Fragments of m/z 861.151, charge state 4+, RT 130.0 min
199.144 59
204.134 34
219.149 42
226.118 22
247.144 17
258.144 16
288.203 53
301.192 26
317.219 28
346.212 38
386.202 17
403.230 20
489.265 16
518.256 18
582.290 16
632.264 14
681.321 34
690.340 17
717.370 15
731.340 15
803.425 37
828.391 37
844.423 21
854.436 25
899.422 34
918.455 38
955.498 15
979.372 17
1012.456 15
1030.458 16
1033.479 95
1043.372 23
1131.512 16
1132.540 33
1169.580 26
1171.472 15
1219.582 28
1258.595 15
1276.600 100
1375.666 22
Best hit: M[+15.9949]IDHGENDDKIIAVAADDM[+15.9949]SVSDIHDIGDLGK 90%
Modified residues: oxidation on M1 and oxidation on M19 | Elemental formula: C142H229N39O56S2 | Share of listed intensity explained: 17% | Cleavages seen: 8 of 31 | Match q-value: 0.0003 | From protein: inorganic diphosphatase (ppa, Q8KE67) | Location: 58-89 | Protein's organism: Chlorobaculum tepidum | Measured neutral mass: 3440.575 Da
Interpreted peaks: 204.134 [y2], 317.219 [y3], 1169.580 [y11], 854.436 [y8], 1043.372 [b9], 979.372 [b9-CH4SO], 489.265 [y5], 1171.472 [b10], 717.370 [y7]

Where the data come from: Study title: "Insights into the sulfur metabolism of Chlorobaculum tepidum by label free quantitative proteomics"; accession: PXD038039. Organism of origin: Chlorobaculum tepidum TLS. Experimental condition: material: whole cell lysate; time: 20 hours post incubation. Proteolysis: trypsin. MS2 fragmentation method: HCD.